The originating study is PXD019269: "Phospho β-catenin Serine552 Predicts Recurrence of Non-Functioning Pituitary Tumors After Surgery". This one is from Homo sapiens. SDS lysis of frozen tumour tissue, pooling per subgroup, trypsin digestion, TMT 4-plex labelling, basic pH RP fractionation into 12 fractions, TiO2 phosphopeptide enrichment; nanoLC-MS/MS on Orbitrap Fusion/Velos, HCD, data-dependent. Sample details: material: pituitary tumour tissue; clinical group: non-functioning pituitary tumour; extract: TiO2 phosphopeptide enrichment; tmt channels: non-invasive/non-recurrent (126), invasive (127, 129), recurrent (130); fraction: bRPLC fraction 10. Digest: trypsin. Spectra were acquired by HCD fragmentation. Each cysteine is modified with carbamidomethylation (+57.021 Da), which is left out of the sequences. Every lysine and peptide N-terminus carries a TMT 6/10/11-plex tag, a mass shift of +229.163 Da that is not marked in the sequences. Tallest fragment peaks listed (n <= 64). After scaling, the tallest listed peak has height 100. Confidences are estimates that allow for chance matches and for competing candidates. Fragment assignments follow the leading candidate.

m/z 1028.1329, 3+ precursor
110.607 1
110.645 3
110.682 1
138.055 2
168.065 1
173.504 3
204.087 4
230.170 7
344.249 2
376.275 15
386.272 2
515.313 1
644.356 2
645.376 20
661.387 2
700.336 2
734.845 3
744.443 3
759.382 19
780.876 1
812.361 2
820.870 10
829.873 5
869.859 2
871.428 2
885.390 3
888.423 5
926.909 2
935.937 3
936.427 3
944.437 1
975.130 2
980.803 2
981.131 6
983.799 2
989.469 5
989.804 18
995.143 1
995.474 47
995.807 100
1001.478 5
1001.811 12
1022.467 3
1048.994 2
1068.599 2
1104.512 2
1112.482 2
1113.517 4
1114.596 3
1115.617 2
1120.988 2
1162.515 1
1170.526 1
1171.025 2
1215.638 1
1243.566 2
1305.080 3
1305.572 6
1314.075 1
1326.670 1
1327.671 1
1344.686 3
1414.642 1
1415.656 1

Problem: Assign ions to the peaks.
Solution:
y1 376.275
y4 645.376
y5 744.443
y9 1114.596
y10 1215.638
y11 1344.686
y19(2+) 1162.515
b1 386.272
b2 515.313
b3 644.356
b4 759.382
b5 888.423
b8 1243.566
b9(2+) 700.336
b12(2+) 869.859
y11-18 1326.670
y11-17 1327.671
y15-98(2+) 871.428
y18-98(2+) 1048.994
y19-98(2+) 1113.517
y20-98(2+) 1171.025
b10-98(2+) 734.845
b12-98(2+) 820.870
b13-98(2+) 885.390
b18-98(2+) 1120.988
b19-98(2+) 1170.526
b22-98(2+) 1305.080
precursor-98(3+) 995.474
precursor-17(3+) 1022.467
cleaved tag 230.170
precursor-98(3+)+i 995.807
b22-98(2+)+i 1305.572

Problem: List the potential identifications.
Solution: REEDEPEERS(ph)GDETPGSEVPGDK
Confidence: 0.99

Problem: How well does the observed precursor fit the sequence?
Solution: The calculated m/z equals 1028.1345; accordingly, the error equals -1.6 ppm.

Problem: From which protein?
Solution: Heterogeneous nuclear ribonucleoprotein U-like protein 2 (HNRNPUL2, Q1KMD3), residues 152 to 174.

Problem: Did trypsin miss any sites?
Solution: n = 2; after R1 and R9.